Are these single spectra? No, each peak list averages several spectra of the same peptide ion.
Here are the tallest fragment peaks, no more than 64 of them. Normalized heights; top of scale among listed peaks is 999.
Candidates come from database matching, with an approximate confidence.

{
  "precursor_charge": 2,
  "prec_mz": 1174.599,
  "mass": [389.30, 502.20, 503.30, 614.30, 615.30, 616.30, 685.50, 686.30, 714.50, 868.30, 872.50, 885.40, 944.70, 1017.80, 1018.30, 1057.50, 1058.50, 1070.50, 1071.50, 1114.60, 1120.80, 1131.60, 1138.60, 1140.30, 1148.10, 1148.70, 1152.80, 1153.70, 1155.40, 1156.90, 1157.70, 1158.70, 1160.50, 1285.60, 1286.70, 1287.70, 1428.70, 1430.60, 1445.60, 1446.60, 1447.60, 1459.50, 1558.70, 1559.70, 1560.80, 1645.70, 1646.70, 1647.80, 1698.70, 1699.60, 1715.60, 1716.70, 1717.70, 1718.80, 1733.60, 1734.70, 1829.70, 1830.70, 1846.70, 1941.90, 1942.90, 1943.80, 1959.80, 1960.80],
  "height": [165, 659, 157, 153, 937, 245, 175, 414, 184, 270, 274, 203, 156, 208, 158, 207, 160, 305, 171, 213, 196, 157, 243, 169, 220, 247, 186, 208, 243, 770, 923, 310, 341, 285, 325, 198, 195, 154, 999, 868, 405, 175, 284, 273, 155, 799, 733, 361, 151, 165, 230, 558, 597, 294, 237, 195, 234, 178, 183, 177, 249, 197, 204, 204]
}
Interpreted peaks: 389.30 [y3 +EKL], 502.20 [y4 +I], 615.30 [y5 +L], 872.50 [y8 +SAV], 1057.50 [y11 +GGA], 1114.60 [y12 +G], 1285.60 [y14 +NG], 1445.60 [y15 +C(cam)], 1558.70 [y16 +I], 1645.70 [y17 +S], 1716.70 [y18 +A], 1733.60 [b19], 1846.70 [b20 +L], 1959.80 [b21 +I], 1428.70 [y15-NH3], 1698.70 [y18-H2O], 614.30 [b6-H2O], 686.30 [b7-NH3], 885.40 [b9-H2O], 1459.50 [b16-NH3], 1715.60 [b19-H2O], 1829.70 [b20-NH3], 1941.90 [b21-H2O], 1942.90 [b21-NH3], 714.50 [y6 or y15-H2O++], 503.30 [y4 13C], 616.30 [y5 13C], 1058.50 [y11 13C], 1446.60 [y15 13C], 1559.70 [y16 13C], 1646.70 [y17 13C], 1699.60 [y18-H2O 13C], 1717.70 [y18 13C], 1734.70 [b19 13C], 1830.70 [b20-NH3 13C], 1943.80 [b21-NH3 13C], 1960.80 [b21 13C]
Peptide candidates:
- QGEFGLASIC(cam)NGGGGASAVLIEKL (prob. 99%)
Molecular formula: C101H166N28O34S | Theoretical neutral mass: 2347.1842 Da | Share of listed intensity explained: 62% | Cleavages seen: 11 of 23 | Source protein: Acetyl-CoA acetyltransferase, mitochondrial (Acat1, P17764) | Location: 401-424 | Taxon: Rattus norvegicus | Stretches of unproven order: Q1-L6, N11-G12, G14-A16, S17-V19, E22-L24

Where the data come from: Organism: Rattus norvegicus. Dissociation method: CID. MS2 resolution: low (0.5 m/z tolerance).